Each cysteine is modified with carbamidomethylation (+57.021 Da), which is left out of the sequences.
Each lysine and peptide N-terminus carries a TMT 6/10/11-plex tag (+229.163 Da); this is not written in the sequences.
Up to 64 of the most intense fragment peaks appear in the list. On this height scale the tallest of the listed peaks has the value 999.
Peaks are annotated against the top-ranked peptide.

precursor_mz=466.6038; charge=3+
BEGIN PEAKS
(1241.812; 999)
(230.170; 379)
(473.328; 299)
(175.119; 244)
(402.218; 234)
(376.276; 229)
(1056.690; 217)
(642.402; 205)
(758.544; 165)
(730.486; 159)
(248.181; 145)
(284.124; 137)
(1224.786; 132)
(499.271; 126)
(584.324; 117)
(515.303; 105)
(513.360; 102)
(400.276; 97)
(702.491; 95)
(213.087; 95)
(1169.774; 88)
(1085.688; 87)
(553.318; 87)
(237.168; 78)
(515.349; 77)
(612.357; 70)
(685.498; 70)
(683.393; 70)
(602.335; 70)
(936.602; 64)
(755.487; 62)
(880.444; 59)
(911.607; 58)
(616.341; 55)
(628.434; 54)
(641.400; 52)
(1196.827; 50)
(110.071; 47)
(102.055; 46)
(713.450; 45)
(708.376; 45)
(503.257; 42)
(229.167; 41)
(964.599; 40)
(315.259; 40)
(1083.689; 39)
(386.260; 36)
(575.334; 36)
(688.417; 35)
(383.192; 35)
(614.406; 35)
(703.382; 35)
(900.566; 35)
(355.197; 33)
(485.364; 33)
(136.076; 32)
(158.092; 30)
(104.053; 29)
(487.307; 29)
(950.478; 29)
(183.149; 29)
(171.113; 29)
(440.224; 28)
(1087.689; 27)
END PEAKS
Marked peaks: Imm-E (102.055); y1-NH3 (158.092); y1 (175.119); whole tag (230.170); b3 (499.271); y4 (503.257); b4 (612.357); y5 (616.341); b5 (683.393)
Shortlist: {"GPDLAVLQAER": 0.90}
Modified residues: only the fixed ones | Formula: C58[13C]4H105N16[15N]O19 | Calculated monoisotopic mass: 1396.7877 Da | Error: +1.3 ppm | Cleavages seen: 6 of 10 | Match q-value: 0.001 | From protein: Epidermal growth factor receptor kinase substrate 8-like protein 1 (EPS8L1, Q8TE68) | Taxon: Homo sapiens | Precursor neutral mass: 1396.790 Da

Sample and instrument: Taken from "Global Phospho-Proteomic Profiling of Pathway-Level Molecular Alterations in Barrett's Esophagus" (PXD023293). The analysed material came from Homo sapiens. The sample: material: esophageal biopsy; multiplexed: Barrett's esophagus, paired adjacent normal and non-Barrett's control biopsies. Proteins were proteolysed with trypsin. The mass spectrometer was Q Exactive HF-X. Note that fragments of known charge are reported as if singly charged.